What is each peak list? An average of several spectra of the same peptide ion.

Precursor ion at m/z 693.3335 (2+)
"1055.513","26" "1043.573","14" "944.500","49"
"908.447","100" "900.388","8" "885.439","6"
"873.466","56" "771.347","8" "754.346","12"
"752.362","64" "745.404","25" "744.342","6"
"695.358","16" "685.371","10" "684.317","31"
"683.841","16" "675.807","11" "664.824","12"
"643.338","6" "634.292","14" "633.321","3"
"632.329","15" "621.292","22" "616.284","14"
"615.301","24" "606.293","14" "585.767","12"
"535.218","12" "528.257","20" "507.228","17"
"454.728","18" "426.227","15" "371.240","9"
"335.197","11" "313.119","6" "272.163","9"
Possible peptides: {"GSWFGVHEDVPR": "high, 99%"}
PTMs: none; Formula: C63H88N18O18; Intensity explained: 62%; Cleavages seen: 10 of 11
Fragment ions: 272.163 y2, 371.240 y3, 615.301 y5, 752.362 y6, 426.227 y7^2, 908.447 y8, 454.728 y8^2, 1055.513 y9, 528.257 y9^2, 621.292 y10^2, 664.824 y11^2, 535.218 b5, 634.292 b6, 771.347 b7, 900.388 b8, 313.119 b3-H2O, 616.284 b6-H2O, 507.228 a5, 606.293 a6, 684.317 precursor-H2O^2

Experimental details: Taxonomy: Zea mays. Fragmentation type: CID.